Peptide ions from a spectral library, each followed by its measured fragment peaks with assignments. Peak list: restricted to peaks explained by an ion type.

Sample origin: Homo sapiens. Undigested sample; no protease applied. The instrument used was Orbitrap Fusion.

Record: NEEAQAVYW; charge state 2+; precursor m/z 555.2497
[101.071,39] Q immonium
[136.076,1000] Y immonium
[159.091,94] W immonium
[205.097,479] y1
[216.097,83] a2
[244.092,234] b2
[271.141,58] int(AQA)
[329.146,91] int(EAQ)
[368.160,295] y2
[373.137,158] b3
[444.170,71] b4
[572.233,141] b5
[643.266,235] b6
Chance of being right: 99%

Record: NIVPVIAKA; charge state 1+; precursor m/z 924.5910
[169.134,330] int(VP-CO)
[197.129,887] int(VP)
[200.140,795] a2
[218.150,192] y2
[228.135,914] b2
[289.187,225] y3
[296.198,153] int(VPV)
[299.208,21] a3
[310.213,878] int(IVP)
[313.224,81] int(IAK)
[327.203,621] b3
[381.250,596] int(PVIA)
[402.272,214] y4
[409.283,59] int(IVPV)
[424.256,233] b4
[501.341,15] y5
[509.345,309] int(PVIAK)
[523.327,99] b5
[598.394,1000] y6
[636.409,43] b6
[697.468,104] y7
[707.449,54] b7
Chance of being right: 99%

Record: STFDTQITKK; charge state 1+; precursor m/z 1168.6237
[189.087,272] b2
[217.081,178] int(DT)
[230.113,524] int(TQ)
[230.150,494] int(TK)
[249.123,91] int(TF)
[263.103,233] int(FD)
[275.208,322] y2
[325.187,110] int(TQI-H2O)
[327.130,196] int(DTQ-H2O)
[336.155,104] b3
[343.197,224] int(TQI)
[345.141,253] int(DTQ)
[346.140,342] int(TFD-H2O)
[364.150,474] int(TFD)
[376.256,720] y3
[444.245,97] int(TQIT)
[451.183,767] b4
[458.224,120] int(DTQI)
[465.199,115] int(TFDT)
[471.329,117] y4-H2O
[489.339,682] y4
[492.209,310] int(FDTQ)
[524.237,95] a5
[534.220,775] b5-H2O
[552.230,1000] b5
[599.389,93] y5-H2O
[600.371,185] y5-NH3
[617.398,145] y5
[662.278,931] b6-H2O
[663.260,174] b6-NH3
[680.289,844] b6
[718.446,828] y6
[775.363,231] b7-H2O
[793.372,405] b7
[833.473,204] y7
[876.411,107] b8-H2O
[894.419,140] b8
[980.539,117] y8
[1150.612,581] parent-H2O
[1151.599,134] parent-NH3
Chance of being right: 99%

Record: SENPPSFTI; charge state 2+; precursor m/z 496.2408
[120.081,712] F immonium
[132.102,1000] y1
[167.081,170] int(PS-H2O)
[184.108,100] int(NP-CO)
[185.092,160] int(PS)
[189.087,853] a2
[195.113,167] int(PP)
[212.103,121] int(NP)
[215.139,268] y2-H2O
[217.082,728] b2
[221.128,109] int(FT-CO)
[233.150,790] y2
[249.123,106] int(FT)
[264.134,344] int(PPS-H2O)
[282.145,498] int(PPS)
[314.151,196] int(PSF-H2O)
[331.126,244] b3
[332.161,69] int(PSF)
[362.207,119] y3-H2O
[396.188,141] int(NPPS)
[411.153,122] b4-NH3
[428.179,63] b4
[429.213,399] int(PPSF)
[433.209,104] int(PSFT)
[530.260,275] int(PPSFT)
[546.293,298] y5-H2O
[564.302,173] y5
[594.253,152] b6-H2O
[612.267,81] b6
[643.346,395] y6-H2O
[661.357,632] y6
[731.341,64] a7
[741.319,126] b7-H2O
[759.332,434] b7
[860.380,141] b8
Chance of being right: 99%